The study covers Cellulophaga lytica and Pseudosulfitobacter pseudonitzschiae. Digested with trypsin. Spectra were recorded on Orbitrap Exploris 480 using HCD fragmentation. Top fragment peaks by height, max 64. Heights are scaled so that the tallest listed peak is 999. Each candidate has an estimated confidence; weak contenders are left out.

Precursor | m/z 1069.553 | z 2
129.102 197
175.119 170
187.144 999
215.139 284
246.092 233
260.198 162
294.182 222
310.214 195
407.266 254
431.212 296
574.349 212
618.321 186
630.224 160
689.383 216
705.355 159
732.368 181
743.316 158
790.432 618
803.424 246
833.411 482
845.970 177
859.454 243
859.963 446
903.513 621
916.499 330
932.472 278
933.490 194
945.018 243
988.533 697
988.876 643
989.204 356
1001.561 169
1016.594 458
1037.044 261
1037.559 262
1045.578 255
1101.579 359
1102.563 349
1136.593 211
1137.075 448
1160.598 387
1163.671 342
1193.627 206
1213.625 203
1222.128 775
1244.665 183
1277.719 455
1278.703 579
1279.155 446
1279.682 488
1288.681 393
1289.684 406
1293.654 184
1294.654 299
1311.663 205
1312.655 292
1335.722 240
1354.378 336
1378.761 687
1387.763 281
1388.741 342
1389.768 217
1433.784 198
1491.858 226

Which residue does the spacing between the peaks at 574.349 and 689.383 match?
Gap: 115.034 | Match: aspartate (D) | Residue mass: 115.027

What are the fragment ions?
m/z 260.198: y2+ +IK
m/z 574.349: y5+ +NTV
m/z 689.383: y6+ +D
m/z 790.432: y7+ +T
m/z 903.513: y8+ +L
m/z 1016.594: y9+ +L
m/z 1163.671: y10+ +F
m/z 1277.719: y11+ +N
m/z 1378.761: y12+ +T
m/z 1491.858: y13+ +L
m/z 246.092: b2+ +MN
m/z 129.102: y1-H2O+
m/z 630.224: b6-NH3+

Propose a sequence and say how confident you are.
#1 MNADNTLTNFLLTDNTVIK [good, 90%]

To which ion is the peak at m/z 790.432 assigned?
You are looking at y7+ at m/z 790.432, which corresponds to the last 7 residues (TDNTVIK), charge 1+.